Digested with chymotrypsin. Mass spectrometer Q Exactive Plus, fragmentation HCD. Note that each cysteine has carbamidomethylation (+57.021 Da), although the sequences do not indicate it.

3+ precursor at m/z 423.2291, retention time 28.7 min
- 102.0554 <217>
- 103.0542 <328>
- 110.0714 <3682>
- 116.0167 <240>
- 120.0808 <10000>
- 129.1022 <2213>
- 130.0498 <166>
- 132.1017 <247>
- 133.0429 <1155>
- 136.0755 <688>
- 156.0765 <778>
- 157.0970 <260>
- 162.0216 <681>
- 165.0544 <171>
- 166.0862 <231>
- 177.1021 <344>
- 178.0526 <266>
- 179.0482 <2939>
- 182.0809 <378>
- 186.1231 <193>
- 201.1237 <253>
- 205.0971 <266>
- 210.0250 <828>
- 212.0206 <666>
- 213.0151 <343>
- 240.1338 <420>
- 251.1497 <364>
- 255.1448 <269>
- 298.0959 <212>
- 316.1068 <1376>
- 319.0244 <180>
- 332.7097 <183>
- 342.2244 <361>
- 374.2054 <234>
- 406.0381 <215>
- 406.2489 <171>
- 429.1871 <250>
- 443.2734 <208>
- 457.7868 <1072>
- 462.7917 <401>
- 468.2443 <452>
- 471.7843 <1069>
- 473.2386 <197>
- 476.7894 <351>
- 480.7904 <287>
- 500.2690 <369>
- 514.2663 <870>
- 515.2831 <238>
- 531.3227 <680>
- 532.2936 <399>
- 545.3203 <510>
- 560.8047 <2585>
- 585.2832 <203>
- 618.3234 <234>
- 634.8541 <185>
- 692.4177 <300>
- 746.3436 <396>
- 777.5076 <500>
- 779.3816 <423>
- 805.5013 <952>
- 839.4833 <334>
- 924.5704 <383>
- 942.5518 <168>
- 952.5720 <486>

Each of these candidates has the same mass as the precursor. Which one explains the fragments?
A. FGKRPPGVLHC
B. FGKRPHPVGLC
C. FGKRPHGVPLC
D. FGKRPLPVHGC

Option: A; peptide: FGKRPPGVLHC. Match counts for b and y ions: 13 for A, 7 for B, 7 for C and 7 for D.

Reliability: near certain
Annotation:
110.0714	Imm-H
120.0808	Imm-F
129.1022	internal-GV-CO
133.0429	Imm-C(cam)
157.0970	internal-GV
177.1021	a2
179.0482	y1
186.1231	internal-GK
205.0971	b2
251.1497	internal-LH
298.0959	y2-H2O
316.1068	y2
342.2244	internal-GKR
374.2054	y10+++
429.1871	y3
468.2443	y8++
476.7894	b9++
532.2936	y9++
545.3203	b10++
560.8047	y10++
585.2832	y5
779.3816	y7
839.4833	b8
924.5704	a9
952.5720	b9